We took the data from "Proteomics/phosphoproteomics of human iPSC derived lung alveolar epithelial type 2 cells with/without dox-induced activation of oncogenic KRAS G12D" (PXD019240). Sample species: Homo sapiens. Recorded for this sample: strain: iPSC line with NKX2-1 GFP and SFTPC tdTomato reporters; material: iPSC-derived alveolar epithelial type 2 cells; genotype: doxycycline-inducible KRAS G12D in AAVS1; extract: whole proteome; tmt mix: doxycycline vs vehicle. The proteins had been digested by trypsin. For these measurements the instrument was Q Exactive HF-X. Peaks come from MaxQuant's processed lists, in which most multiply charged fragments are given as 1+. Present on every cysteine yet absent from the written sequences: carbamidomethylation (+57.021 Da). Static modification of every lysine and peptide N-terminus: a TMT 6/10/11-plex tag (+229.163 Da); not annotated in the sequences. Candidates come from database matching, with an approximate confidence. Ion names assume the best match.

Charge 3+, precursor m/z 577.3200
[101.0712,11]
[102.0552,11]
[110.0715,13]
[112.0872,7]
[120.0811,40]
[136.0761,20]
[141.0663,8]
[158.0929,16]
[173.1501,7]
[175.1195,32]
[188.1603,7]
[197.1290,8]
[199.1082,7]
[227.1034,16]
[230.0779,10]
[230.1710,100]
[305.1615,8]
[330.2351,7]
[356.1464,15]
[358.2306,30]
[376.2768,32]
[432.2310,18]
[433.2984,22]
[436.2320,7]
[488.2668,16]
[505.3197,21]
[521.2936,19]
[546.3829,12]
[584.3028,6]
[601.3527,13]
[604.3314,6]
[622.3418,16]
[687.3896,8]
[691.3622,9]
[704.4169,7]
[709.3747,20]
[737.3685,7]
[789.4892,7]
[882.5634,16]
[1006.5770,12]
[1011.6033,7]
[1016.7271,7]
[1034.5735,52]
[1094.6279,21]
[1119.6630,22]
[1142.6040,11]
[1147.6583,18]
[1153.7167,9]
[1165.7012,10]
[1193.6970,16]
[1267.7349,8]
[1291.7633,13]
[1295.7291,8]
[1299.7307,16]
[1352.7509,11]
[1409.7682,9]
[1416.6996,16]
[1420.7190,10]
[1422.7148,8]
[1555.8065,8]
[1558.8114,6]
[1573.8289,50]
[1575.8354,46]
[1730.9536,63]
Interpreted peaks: y1 175.1195; y4 436.2320; b2 432.2310; b3 789.4892; b5 1034.5735; b6 1147.6583; y1-17 158.0929; y2-17 305.1615; a5 1006.5770; a6 1119.6630; immonium R-17 112.0872; immonium F 120.0811; cleaved tag 230.1710
Candidate peptides:
1) SDKMNIFGGFR (0.99)
Mods: only the fixed ones | Formula: C72[13C]8H126N18[15N]2O20S | Error: -0.3 ppm | Explained intensity: 31% | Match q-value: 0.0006 | Protein: Mitochondrial adenyl nucleotide antiporter SLC25A24 (SLC25A24, Q6NUK1) | Taxon: Homo sapiens | Stretches of unproven order: S1-D2, M4-N5, G8-F10